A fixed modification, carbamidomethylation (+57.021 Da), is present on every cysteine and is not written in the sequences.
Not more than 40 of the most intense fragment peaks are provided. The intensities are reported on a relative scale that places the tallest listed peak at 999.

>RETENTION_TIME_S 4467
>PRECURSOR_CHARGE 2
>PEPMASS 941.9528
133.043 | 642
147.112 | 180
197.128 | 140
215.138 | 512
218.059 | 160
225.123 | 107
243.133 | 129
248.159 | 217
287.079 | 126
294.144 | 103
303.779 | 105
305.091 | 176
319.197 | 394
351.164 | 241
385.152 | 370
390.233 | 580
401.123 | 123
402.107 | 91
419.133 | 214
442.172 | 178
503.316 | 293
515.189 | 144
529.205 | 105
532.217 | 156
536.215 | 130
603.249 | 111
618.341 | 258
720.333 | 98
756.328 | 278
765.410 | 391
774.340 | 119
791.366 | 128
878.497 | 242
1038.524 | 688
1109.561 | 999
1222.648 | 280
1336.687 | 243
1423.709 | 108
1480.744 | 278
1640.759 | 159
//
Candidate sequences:
#1 EICGSNLACLFDIAATK (0.99)
Mods: only the fixed ones
Mass error: -2.9 ppm
Explained intensity: 86%
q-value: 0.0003
Observed mass: 1881.891 Da
Fragment matches: imm C(cam) at 133.043, y_1 at 147.112, a_2 at 215.138, internal CG at 218.059, b_2-H2O at 225.123, b_2 at 243.133, y_2 at 248.159, internal CGS-H2O at 287.079, internal CGS at 305.091, y_3 at 319.197, b_3-H2O at 385.152, y_4 at 390.233, internal CGSN at 419.133, b_4-H2O at 442.172, y_5 at 503.316, b_5-H2O at 529.205, internal CLFD at 536.215, y_6 at 618.341, b_7-H2O at 756.328, y_7 at 765.410, b_7 at 774.340, y_8 at 878.497, y_9 at 1038.524, y_10 at 1109.561, y_11 at 1222.648, y_12 at 1336.687, y_13 at 1423.709, y_14 at 1480.744, y_15 at 1640.759

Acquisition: organism=Actinia fragacea. The sample: extract: SDT buffer protein extract, trypsin digest. Enzymatic digestion was performed using trypsin. Instrument: Q Exactive HF; fragmentation: HCD.